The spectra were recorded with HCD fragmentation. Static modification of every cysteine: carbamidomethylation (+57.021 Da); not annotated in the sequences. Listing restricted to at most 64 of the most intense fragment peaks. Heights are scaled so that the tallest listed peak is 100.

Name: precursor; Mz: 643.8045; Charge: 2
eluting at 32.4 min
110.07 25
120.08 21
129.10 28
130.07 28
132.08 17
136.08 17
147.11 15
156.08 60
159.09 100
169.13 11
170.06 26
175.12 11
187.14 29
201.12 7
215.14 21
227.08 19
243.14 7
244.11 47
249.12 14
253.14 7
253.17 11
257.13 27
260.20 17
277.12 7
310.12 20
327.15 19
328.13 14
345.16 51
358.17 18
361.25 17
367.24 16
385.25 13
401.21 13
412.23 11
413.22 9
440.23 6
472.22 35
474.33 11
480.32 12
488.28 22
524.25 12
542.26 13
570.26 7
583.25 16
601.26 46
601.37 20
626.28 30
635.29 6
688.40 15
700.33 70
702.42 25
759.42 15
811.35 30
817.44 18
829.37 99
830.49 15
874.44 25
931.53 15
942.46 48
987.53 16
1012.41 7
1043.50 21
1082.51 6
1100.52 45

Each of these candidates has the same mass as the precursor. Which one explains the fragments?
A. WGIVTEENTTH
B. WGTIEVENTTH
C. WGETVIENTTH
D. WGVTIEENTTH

B.

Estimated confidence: confident, 99%
Fragment annotation:
- 110.07: imm H
- 156.08: y1
- 159.09: imm W
- 187.14: internal-TI-CO
- 215.14: internal-TI
- 243.14: internal-IE
- 244.11: b2
- 257.13: y2
- 327.15: b3-H2O
- 345.16: b3
- 358.17: y3
- 440.23: b4-H2O
- 472.22: y4
- 583.25: y5-H2O
- 601.26: y5
- 635.29: p-NH3++
- 700.33: y6
- 811.35: y7-H2O
- 829.37: y7
- 942.46: y8
- 1043.50: y9
- 1082.51: y10-H2O
- 1100.52: y10
Looks chimeric with: LRPQTYDLQESNVQLK, charge 3, m/z 644.68; its peaks: y1 147.11, y2 260.20, y5 601.37, y6 688.40, b6 759.42, y7 817.44, b7 874.44